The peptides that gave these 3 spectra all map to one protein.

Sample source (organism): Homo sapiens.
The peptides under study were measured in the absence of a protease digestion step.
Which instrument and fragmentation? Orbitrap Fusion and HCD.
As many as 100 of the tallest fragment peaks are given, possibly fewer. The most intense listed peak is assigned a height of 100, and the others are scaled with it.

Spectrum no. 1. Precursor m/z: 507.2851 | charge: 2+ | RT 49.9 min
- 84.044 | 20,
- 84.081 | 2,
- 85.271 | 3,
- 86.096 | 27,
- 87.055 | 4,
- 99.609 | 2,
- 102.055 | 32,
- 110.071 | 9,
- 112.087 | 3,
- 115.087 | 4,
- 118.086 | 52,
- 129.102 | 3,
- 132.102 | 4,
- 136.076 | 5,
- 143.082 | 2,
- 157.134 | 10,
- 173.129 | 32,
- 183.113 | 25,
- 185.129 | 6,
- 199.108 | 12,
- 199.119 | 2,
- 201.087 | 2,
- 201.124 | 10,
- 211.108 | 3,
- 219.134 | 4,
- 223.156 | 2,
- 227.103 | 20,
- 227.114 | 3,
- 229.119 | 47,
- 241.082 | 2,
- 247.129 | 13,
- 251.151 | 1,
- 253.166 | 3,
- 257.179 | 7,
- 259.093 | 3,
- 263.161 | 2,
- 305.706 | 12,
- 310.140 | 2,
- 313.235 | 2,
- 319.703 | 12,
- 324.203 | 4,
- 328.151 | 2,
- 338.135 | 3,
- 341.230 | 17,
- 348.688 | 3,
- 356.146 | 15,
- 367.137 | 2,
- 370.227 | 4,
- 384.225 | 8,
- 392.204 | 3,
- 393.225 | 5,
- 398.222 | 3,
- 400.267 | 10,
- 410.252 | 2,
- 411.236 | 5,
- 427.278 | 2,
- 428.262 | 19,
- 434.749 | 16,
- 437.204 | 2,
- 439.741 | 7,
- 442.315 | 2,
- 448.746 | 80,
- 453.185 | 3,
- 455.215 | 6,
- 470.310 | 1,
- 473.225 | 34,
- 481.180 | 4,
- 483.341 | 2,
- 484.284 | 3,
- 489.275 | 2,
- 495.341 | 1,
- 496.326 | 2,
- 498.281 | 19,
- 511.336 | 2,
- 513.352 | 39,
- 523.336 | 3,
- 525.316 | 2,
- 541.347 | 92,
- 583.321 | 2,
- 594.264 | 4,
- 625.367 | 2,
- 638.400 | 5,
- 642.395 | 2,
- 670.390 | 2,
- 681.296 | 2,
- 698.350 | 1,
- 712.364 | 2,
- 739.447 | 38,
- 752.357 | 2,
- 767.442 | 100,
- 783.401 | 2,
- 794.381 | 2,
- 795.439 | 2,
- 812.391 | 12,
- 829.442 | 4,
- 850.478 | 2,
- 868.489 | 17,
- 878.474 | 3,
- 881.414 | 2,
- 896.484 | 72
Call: ALRSLPEEV (99%)
Peak assignments: 118.086 (y1); 247.129 (y2); 473.225 (y4); 829.442 (y7); 185.129 (b2); 341.230 (b3); 428.262 (b4); 541.347 (b5); 638.400 (b6); 319.703 (b6 2+); 767.442 (b7); 384.225 (b7 2+); 896.484 (b8); 448.746 (b8 2+); 229.119 (y2-H2O); 455.215 (y4-H2O); 324.203 (b3-NH3); 410.252 (b4-H2O); 411.236 (b4-NH3); 523.336 (b5-H2O); 878.474 (b8-H2O); 439.741 (b8-H2O 2+); 157.134 (a2); 313.235 (a3); 400.267 (a4); 513.352 (a5); 739.447 (a7); 868.489 (a8); 498.281 (p-H2O 2+); 173.129 (int(SL-CO)); 183.113 (int(SL-H2O)); 199.108 (int(PE-CO)); 201.124 (int(SL)); 227.103 (int(PE)); 241.082 (int(EE-H2O)); 259.093 (int(EE)); 338.135 (int(PEE-H2O)); 356.146 (int(PEE)); 470.310 (int(LRSL)); 84.044 (imm E-H2O); 86.096 (imm L/I); 102.055 (imm E); 112.087 (imm R-NH3)

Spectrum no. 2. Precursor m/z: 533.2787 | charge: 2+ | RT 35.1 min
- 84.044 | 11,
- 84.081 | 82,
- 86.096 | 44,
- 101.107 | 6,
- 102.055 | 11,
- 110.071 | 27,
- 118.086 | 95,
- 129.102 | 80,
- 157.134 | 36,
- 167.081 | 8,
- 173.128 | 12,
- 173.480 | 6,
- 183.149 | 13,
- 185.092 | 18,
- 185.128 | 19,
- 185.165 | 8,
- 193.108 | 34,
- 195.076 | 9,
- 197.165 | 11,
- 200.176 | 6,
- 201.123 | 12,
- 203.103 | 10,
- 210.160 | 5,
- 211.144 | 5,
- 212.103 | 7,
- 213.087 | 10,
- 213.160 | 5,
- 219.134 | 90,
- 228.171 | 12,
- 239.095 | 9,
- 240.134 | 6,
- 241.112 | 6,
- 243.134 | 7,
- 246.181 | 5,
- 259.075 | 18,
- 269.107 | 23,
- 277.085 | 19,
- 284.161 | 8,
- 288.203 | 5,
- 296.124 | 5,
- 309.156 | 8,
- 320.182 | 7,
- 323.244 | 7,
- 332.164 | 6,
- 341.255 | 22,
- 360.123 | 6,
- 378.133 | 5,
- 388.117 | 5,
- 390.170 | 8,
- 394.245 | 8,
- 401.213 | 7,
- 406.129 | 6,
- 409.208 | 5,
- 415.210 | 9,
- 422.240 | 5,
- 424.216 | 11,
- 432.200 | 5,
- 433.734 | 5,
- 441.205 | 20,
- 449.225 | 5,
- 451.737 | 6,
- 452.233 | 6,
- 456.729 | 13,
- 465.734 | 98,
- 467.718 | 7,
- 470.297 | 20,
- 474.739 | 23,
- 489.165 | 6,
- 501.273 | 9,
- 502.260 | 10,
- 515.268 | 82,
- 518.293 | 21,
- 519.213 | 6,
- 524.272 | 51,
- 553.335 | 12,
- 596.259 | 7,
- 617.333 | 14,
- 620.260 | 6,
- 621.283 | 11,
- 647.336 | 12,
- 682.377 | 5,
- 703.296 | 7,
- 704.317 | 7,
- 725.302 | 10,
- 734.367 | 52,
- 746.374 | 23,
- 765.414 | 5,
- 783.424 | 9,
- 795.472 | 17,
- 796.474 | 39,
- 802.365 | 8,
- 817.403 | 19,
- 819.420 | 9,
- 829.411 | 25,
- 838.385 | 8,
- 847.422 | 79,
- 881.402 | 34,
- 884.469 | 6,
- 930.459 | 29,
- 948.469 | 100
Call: KVLEM(+15.99)ETTV (99%)
Peak assignments: 118.086 (y1); 219.134 (y2); 320.182 (y3); 449.225 (y4); 596.259 (y5); 725.302 (y6); 838.385 (y7); 228.171 (b2); 341.255 (b3); 470.297 (b4); 617.333 (b5); 746.374 (b6); 847.422 (b7); 424.216 (b7 2+); 948.469 (b8); 474.739 (b8 2+); 201.123 (y2-H2O); 210.160 (b2-H2O); 211.144 (b2-NH3); 323.244 (b3-H2O); 553.335 (b5-CH4SO); 682.377 (b6-CH4SO); 783.424 (b7-CH4SO); 829.411 (b7-H2O); 415.210 (b7-H2O 2+); 884.469 (b8-CH4SO); 930.459 (b8-H2O); 465.734 (b8-H2O 2+); 101.107 (a1); 200.176 (a2); 524.272 (p-H2O 2+); 185.092 (int(TT-H2O)); 185.165 (int(VL-CO)); 203.103 (int(TT)); 213.160 (int(VL)); 243.134 (int(LE)); 259.075 (int(EM(+15.99)-H2O)); 277.085 (int(EM(+15.99))); 360.123 (int(M(+15.99)ET-H2O)); 378.133 (int(M(+15.99)ET)); 388.117 (int(EM(+15.99)E-H2O)); 390.170 (int(LEM(+15.99))); 406.129 (int(EM(+15.99)E)); 519.213 (int(LEM(+15.99)E)); 84.044 (imm E-H2O); 84.081 (imm K-NH3); 86.096 (imm L/I); 102.055 (imm E)
Looks chimeric with: ALM(+15.99)SETERI/2 at m/z 533.27, with 185.128 (b2); 288.203 (y2); 332.164 (b3); 518.293 (y4); 647.336 (y5); 734.367 (y6); 881.402 (y7)

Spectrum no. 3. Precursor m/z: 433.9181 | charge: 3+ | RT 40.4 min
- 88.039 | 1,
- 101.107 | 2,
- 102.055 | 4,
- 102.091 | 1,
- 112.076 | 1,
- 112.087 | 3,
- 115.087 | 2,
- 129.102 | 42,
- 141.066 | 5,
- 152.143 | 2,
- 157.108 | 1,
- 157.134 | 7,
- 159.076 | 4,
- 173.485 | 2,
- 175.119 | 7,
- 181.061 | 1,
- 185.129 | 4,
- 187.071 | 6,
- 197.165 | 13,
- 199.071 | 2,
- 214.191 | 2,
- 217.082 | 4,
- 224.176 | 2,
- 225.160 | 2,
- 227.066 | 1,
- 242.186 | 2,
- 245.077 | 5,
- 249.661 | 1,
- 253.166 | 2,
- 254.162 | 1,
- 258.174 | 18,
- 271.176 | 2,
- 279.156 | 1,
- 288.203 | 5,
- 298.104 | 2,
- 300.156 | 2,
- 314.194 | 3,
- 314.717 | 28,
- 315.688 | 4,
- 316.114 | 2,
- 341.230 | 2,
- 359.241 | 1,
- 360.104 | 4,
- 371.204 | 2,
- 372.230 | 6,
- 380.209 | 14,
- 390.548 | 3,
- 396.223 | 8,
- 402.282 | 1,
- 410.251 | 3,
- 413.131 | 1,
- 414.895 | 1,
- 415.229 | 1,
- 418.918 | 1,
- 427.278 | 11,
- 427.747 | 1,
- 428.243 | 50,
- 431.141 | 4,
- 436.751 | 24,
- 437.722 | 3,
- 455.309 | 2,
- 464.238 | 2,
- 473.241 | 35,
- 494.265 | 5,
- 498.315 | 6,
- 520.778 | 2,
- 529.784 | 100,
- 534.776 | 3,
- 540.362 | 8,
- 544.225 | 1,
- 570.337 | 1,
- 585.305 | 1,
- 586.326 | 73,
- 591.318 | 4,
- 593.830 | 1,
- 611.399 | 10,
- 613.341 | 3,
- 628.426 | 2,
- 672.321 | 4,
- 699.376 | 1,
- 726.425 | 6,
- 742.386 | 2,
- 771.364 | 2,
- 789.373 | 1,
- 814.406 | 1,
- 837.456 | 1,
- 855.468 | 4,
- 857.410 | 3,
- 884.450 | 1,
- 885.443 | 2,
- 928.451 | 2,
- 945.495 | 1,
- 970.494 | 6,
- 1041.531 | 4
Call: KIADEDALRRI (99%)
Peak assignments: 288.203 (y2); 628.426 (y5); 314.717 (y5 2+); 372.230 (y6 2+); 436.751 (y7 2+); 494.265 (y8 2+); 529.784 (y9 2+); 586.326 (y10 2+); 242.186 (b2); 672.321 (b6); 271.176 (y2-NH3); 427.278 (y3-NH3); 540.362 (y4-NH3); 611.399 (y5-NH3); 726.425 (y6-NH3); 855.468 (y7-NH3); 427.747 (y7-H2O 2+); 970.494 (y8-NH3); 1041.531 (y9-NH3); 520.778 (y9-H2O 2+); 224.176 (b2-H2O); 225.160 (b2-NH3); 101.107 (a1); 214.191 (a2); 157.134 (int(IA-CO)); 159.076 (int(AD-CO)); 185.129 (int(IA)); 187.071 (int(AD)); 217.082 (int(DE-CO)); 227.066 (int(DE-H2O)); 245.077 (int(DE)); 298.104 (int(ADE-H2O)); 300.156 (int(IAD)); 316.114 (int(ADE)); 341.230 (int(ALR)); 360.104 (int(DED)); 431.141 (int(ADED)); 88.039 (imm D); 102.055 (imm E); 112.087 (imm R-NH3)

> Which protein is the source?
E3 ubiquitin-protein ligase BRE1B (RNF40, O75150).

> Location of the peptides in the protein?
KVLEMETTV (271-279), ALRSLPEEV (373-381), KIADEDALRRI (720-730).

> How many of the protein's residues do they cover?
29 of 1001 residues; coverage 3%.